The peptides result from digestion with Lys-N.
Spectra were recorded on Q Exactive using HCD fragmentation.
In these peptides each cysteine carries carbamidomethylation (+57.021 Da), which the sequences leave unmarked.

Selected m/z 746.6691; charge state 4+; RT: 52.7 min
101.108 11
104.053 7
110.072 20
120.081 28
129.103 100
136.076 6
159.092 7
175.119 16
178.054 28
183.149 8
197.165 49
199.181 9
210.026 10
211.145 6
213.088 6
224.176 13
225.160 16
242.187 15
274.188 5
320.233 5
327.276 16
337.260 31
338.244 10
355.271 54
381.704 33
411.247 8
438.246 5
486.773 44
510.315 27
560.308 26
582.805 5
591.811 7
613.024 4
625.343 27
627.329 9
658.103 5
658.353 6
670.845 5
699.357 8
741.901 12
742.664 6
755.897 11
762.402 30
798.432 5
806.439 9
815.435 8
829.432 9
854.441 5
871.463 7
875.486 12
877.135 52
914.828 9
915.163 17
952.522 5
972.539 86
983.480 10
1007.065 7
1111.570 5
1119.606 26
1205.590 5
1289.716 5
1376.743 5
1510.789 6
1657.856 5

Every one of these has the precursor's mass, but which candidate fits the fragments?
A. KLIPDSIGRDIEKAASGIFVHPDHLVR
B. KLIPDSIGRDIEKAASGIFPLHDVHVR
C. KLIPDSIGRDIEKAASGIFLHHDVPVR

Result: B, KLIPDSIGRDIEKAASGIFPLHDVHVR.

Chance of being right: 99%
Peaks accounted for: {"101.108": "a1", "110.072": "immonium H", "120.081": "immonium F", "175.119": "y1", "183.149": "int(IP-CO)", "211.145": "int(IP)", "213.088": "int(PD)", "224.176": "b2-H2O", "225.160": "b2-NH3", "242.187": "b2", "274.188": "y2", "327.276": "a3", "337.260": "b3-H2O", "338.244": "b3-NH3", "355.271": "b3", "381.704": "y6++", "411.247": "y3", "438.246": "y7++", "486.773": "y8++", "510.315": "y4", "560.308": "y9++", "625.343": "y5", "658.103": "y24++++", "658.353": "y24++++ isotope", "699.357": "int(PLHDVH)", "762.402": "y6", "806.439": "y22+++", "875.486": "y7", "877.135": "y24+++", "914.828": "y25+++", "915.163": "y25+++ isotope", "952.522": "y26+++", "972.539": "y8", "1119.606": "y9", "1289.716": "y11", "1376.743": "y12"}